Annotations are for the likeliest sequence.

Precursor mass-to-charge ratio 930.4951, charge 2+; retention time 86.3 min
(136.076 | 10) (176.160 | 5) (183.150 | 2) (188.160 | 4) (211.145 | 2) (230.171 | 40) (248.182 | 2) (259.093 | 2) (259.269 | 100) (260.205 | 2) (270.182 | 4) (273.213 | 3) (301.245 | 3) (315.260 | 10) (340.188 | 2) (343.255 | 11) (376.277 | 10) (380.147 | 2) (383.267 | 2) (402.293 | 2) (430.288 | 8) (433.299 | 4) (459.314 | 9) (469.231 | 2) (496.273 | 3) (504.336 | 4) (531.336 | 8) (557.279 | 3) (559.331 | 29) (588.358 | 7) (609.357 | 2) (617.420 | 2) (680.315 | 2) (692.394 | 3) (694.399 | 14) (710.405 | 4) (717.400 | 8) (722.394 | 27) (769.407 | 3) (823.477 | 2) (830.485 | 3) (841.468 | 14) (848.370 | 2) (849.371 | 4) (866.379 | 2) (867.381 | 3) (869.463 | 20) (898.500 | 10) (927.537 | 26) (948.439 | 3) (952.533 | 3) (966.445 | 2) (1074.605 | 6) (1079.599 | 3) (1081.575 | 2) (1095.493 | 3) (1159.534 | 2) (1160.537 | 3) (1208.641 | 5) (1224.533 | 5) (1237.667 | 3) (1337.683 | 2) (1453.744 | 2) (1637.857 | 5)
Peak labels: y1 at 376.277; y6++ at 496.273; b1 at 343.255; b2 at 430.288; b3 at 559.331; b4 at 722.394; b5 at 869.463; b7 at 1079.599; b8 at 1208.641; b9 at 1337.683; y2-CH4SO at 459.314; y3-CH4SO at 588.358; y4-CH4SO at 717.400; y5-CH4SO at 830.485; y6-CH4SO at 927.537; y7-CH4SO at 1074.605; y8-CH4SO at 1237.667; y10-CH4SO at 1453.744; a1 at 315.260; a2 at 402.293; a3 at 531.336; a4 at 694.399; a5 at 841.468; p-CH4SO++ at 898.500; int. PIE at 340.188; int. SEY at 380.147; int. PIEE at 469.231; imm Y at 136.076; tag ion at 230.171
Suggested sequence: [TMT6plex]-LSEYFPIEEM[Oxidation]K[TMT6plex]
ID confidence: 0.99
Modified residues: a TMT 6/10/11-plex tag on the N-terminus, oxidation on M10 and a TMT 6/10/11-plex tag on K11
Molecular formula: C80[13C]8H136N14[15N]2O25S
Precursor error: -1.9 ppm
From protein: Putative acetyltransferase YjbC (yjbC, O31601)
Location: 7-17
Order not fixed by the main ion series: P6-I7

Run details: The sample was prepared from Bacillus subtilis PY79. Conditions of this sample: strain: PY79; material: mature spores; extract: high pH reversed-phase peptide fraction; fraction: 3. The proteins underwent trypsin digestion. For these measurements the instrument was Orbitrap Fusion.